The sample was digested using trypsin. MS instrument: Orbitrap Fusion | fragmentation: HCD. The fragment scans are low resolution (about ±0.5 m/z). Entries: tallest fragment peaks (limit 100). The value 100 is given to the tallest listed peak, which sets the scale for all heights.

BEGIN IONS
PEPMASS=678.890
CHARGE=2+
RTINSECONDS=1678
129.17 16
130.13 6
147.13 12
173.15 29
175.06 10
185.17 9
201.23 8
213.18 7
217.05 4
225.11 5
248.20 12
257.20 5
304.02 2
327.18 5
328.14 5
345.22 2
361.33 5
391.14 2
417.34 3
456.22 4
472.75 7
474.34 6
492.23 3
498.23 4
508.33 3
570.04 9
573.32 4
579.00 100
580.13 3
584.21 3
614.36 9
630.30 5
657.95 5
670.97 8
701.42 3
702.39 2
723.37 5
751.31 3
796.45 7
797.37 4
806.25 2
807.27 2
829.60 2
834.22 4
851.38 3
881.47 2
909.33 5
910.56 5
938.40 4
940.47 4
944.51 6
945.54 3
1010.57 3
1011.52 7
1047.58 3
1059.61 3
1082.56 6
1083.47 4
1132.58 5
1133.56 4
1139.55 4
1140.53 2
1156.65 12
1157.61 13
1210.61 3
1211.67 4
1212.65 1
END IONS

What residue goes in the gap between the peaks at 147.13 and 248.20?
A residue mass of 101.05, that of threonine (T), matches the observed gap of 101.07.

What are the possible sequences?
1. SLPDDKQVILTK (secure, 99%)

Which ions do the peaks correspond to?
147.13 y1 | 248.20 y2 | 361.33 y3 | 474.34 y4 | 573.32 y5 | 701.42 y6 | 829.60 y7 | 944.51 y8 | 1059.61 y9 | 1156.65 y10 | 579.00 y10^2 | 201.23 b2 | 1210.61 b11 | 129.17 y1-H2O | 1139.55 y10-NH3 | 570.04 y10-H2O^2 | 173.15 a2 | 945.54 y8 13C | 1140.53 y10-NH3 13C

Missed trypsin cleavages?
1 (after K6).

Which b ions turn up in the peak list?
b2 and b11.

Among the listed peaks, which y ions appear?
y1, y2, y3, y4, y5, y6, y7, y8, y9 and y10.

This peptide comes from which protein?
V-type proton ATPase subunit H (atp6v1h.L, Q5BIX5), residues 53 to 64.